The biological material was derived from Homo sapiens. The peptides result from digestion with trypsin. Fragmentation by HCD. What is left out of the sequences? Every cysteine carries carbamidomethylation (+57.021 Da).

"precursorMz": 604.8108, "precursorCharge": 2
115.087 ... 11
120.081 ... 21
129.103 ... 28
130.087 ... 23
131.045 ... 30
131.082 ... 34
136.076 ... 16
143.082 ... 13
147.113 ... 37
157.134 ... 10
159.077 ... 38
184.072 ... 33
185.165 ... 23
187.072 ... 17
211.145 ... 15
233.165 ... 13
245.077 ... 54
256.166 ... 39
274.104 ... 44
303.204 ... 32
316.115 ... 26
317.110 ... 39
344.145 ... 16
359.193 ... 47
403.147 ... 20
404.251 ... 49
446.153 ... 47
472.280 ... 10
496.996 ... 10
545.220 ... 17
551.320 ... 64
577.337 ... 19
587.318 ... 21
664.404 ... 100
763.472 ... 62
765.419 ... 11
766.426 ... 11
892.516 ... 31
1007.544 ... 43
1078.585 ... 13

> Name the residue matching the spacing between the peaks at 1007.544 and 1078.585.
A gap of 71.041 fits alanine (A), residue mass 71.037.

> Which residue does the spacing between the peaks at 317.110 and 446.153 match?
They sit 129.043 apart, and that matches glutamate (E) (residue mass 129.043).

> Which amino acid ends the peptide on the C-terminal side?
K = lysine.

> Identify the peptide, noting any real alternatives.
[Carbamyl]-SADEVLFTGVK (99%)

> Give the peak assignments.
120.08 immonium F
129.10 y1-H2O
130.09 y1-NH3
131.05 b1
131.08 int TG-CO
147.11 y1
159.08 int TG
184.07 b2-H2O
187.07 int AD
245.08 int DE
303.20 y3
316.12 int ADE
317.11 b3
344.15 int DEV
404.25 y4
446.15 b4
545.22 b5
551.32 y5
664.40 y6
763.47 y7
892.52 y8
1007.54 y9
1078.59 y10

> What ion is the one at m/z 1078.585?
Ion y10 is the peak at m/z 1078.585: the last 10 residues (ADEVLFTGVK), charge 1+.

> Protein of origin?
Sorting nexin-5 (SNX5, Q9Y5X3), residues 193 to 203.

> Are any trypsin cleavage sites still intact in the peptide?
Missed cleavages: none.

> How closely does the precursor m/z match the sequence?
A theoretical m/z of 604.8115 puts the error at -1.2 ppm.